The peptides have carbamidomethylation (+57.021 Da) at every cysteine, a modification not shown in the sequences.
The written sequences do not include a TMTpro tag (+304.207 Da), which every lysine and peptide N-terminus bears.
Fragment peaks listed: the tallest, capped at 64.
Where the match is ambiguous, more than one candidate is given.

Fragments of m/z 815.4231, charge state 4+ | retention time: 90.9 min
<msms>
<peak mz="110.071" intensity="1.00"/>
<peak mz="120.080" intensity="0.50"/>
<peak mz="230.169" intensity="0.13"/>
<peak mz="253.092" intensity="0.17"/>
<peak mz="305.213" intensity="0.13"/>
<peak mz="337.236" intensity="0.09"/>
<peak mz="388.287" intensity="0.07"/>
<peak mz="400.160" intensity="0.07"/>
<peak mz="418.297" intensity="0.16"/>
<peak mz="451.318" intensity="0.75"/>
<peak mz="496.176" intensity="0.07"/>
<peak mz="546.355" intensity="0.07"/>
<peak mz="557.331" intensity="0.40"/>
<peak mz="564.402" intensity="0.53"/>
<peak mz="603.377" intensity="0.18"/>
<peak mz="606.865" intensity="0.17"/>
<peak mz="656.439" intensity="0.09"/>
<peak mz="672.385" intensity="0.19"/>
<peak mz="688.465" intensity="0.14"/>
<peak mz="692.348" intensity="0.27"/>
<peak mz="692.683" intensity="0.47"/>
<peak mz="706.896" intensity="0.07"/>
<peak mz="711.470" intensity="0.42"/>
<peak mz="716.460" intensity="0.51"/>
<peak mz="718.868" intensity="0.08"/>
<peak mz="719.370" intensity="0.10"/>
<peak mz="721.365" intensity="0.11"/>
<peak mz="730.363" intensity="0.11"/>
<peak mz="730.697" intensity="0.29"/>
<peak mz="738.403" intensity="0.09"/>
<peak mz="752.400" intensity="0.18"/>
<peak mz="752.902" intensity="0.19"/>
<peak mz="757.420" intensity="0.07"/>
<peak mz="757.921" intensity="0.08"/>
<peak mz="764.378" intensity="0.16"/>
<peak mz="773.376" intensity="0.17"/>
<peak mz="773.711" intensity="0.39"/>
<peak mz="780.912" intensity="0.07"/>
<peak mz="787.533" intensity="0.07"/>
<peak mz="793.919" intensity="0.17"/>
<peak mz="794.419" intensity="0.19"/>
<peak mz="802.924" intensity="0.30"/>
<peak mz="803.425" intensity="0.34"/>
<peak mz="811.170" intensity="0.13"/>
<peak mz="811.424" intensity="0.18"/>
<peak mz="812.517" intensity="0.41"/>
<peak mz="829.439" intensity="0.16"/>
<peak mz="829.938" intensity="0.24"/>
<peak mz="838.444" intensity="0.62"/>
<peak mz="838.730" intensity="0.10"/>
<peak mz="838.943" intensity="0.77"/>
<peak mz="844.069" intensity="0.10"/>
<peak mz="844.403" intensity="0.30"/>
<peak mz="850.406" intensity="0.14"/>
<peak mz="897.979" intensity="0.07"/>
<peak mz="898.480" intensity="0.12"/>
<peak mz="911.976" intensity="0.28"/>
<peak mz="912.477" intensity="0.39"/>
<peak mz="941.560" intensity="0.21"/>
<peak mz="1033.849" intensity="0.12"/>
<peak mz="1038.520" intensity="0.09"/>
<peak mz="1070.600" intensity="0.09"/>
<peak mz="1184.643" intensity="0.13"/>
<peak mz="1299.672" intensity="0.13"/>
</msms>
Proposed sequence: LVRPEVDVMCTAFHDNEETFLK
How sure: almost certain, 99%
PTMs: only the fixed ones
Calculated monoisotopic mass: 3257.6710 Da
Error: -2.4 ppm
Bonds covered: 17 of 21
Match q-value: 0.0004
Protein: Albumin (ALB, P02768)
Residues: 139-160
Protein's organism: Homo sapiens
Neutral mass: 3257.663 Da
Stretches of unproven order: V2-R3, P4-D7
Peaks accounted for: [(451.32, "y1"), (564.40, "y2"), (711.47, "y3"), (812.52, "y4"), (941.56, "y5"), (1070.60, "y6"), (1184.64, "y7"), (1299.67, "y8"), (718.87, "y9++"), (418.30, "b1"), (337.24, "b3++"), (557.33, "b7++"), (606.87, "b8++"), (672.39, "b9++"), (752.40, "b10++"), (802.92, "b11++"), (838.44, "b12++"), (911.98, "b13++"), (692.35, "b15+++"), (730.36, "b16+++"), (773.38, "b17+++"), (656.44, "b3-NH3"), (793.92, "b11-H2O++"), (829.44, "b12-H2O++"), (811.17, "precursor-NH3++++"), (253.09, "int HD"), (400.16, "int FHD"), (496.18, "int HDNE"), (110.07, "imm. H"), (120.08, "imm. F"), (305.21, "intact tag"), (692.68, "b15+++ isotope"), (719.37, "y9++ isotope"), (730.70, "b16+++ isotope"), (752.90, "b10++ isotope"), (773.71, "b17+++ isotope"), (794.42, "b11-H2O++ isotope"), (803.43, "b11++ isotope"), (811.42, "precursor-NH3++++ isotope"), (829.94, "b12-H2O++ isotope"), (838.94, "b12++ isotope"), (912.48, "b13++ isotope")]

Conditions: Sample from Homo sapiens. Enzyme: trypsin. Instrument: Orbitrap Exploris 480; fragmentation: HCD.